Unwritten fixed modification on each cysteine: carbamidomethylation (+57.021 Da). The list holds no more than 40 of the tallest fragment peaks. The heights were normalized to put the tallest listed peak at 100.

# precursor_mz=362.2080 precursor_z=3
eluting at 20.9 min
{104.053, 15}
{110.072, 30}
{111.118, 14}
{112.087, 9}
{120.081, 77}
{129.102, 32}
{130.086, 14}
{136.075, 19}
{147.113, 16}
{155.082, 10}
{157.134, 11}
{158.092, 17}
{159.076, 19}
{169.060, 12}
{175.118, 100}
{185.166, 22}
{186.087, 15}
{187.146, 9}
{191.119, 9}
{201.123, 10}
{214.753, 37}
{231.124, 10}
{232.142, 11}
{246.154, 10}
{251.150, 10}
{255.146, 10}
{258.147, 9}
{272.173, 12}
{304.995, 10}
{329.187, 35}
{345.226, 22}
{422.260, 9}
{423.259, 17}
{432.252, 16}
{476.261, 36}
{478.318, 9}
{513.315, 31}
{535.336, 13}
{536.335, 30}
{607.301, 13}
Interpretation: KHLVMFGPR, probability 99%
Mods: none | Calculated mass: 1083.6012 Da | Intensity explained: 47% | Source protein: Probable ribonucleotide transport ATP-binding protein mkl (mkl, P9WQL5) | Location: 240-248 | Taxon: Mycobacterium tuberculosis | Stretches of unproven order: K1-V4
What each peak is:
175.12 y1+
272.17 y2+
329.19 y3+
476.26 y4+
607.30 y5+
478.32 b4+
158.09 y1-NH3+
255.15 y2-NH3+
155.08 internal GP
251.15 internal HL
104.05 immonium M
110.07 immonium H
112.09 immonium R-NH3
120.08 immonium F

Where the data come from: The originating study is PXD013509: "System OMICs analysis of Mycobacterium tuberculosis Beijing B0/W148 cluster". The sample was obtained from Mycobacterium tuberculosis. Sample details: material: cells; medium: Middlebrook 7H9 with OADC; extract: whole-cell lysate, in-gel trypsin digest. Digestion enzyme: trypsin. Acquired on Q Exactive.